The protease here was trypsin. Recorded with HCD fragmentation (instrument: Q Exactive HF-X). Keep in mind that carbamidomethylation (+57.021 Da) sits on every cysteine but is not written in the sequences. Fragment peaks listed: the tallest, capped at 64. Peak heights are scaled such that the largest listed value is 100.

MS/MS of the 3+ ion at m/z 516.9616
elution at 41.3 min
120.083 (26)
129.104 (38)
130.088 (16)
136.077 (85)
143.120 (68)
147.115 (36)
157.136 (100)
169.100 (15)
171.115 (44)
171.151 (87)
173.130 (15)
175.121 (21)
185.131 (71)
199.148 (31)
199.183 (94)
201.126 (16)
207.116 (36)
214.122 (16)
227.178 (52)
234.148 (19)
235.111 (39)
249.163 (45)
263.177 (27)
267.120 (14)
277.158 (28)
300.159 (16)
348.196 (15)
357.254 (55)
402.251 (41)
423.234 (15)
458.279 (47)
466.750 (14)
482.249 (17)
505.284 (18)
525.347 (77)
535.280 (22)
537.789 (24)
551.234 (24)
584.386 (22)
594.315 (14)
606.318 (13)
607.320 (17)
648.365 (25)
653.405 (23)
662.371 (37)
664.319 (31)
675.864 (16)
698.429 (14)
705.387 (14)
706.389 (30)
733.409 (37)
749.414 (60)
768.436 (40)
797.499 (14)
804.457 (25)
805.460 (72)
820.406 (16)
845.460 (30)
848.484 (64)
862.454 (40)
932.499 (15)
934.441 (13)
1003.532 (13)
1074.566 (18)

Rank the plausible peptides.
VVYLAASPDKPNFK
Confidence: 99%

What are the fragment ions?
171.151,a_2
136.077,imm(Y)
129.104,y_1-18
147.115,y_1
199.148,b_2
845.460,y_7
277.158,y_2-17
120.083,imm(F)
537.789,y_10^2+
505.284,y_4
1074.566,y_10
130.088,y_1-17
675.864,y_12^2+
423.234,y_7^2+
932.499,y_8
348.196,int(YLA)
466.750,y_8^2+
1003.532,y_9

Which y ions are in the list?
y1, y4, y7, y8, y9, y10 and y12.

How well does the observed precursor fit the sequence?
That is an error of +18.2 ppm, since the calculated m/z is 516.9522.